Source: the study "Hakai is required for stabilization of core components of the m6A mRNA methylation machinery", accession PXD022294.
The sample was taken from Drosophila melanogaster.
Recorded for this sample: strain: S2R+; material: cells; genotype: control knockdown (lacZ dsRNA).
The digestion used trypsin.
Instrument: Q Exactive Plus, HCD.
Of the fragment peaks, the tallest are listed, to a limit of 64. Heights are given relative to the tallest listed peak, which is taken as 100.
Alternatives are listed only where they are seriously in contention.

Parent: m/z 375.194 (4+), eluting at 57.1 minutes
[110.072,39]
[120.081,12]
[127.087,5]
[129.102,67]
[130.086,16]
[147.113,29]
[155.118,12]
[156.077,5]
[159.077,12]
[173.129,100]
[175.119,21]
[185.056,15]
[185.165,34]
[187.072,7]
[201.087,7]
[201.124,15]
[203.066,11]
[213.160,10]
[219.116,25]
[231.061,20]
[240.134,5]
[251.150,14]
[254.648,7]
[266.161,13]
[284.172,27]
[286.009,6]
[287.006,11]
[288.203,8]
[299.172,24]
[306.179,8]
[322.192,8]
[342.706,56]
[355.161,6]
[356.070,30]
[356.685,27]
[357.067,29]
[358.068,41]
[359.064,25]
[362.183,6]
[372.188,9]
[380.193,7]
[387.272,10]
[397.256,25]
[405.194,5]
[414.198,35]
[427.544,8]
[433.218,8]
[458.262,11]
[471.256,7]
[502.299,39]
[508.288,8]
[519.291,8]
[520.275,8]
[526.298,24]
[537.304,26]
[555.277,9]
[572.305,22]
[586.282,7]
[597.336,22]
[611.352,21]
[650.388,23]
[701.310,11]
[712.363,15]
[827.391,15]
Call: SLKENVDDAELHK
Probability correct: 99%
Modified residues: none
Formula: C63H104N18O24
Calculated monoisotopic mass: 1496.7471 Da
Backbone bonds with an ion: 10 of 12
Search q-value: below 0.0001
Protein's organism: Drosophila melanogaster
Order not fixed by the main ion series: S1-L2, K3-E4
What each peak is:
173.129 a2
129.102 y1-H2O
110.072 immonium H
414.198 y7^2
147.113 y1
284.172 y2
356.685 y6^2
397.256 y3
299.172 y5^2
526.298 y4
572.305 b5
597.336 y5
231.061 internal DD
130.086 y1-NH3
827.391 y7
712.363 y6
201.124 b2
251.150 internal LH
266.161 y2-H2O
159.077 internal DA-CO
458.262 b4
203.066 internal DD-CO
555.277 b5-NH3
372.188 internal KEN
433.218 y11^3
508.288 y4-H2O
471.256 internal KENV
254.648 y4-H2O^2
187.072 internal DA
201.087 internal AE
380.193 internal ELH
362.183 internal ELH-H2O
405.194 y7-H2O^2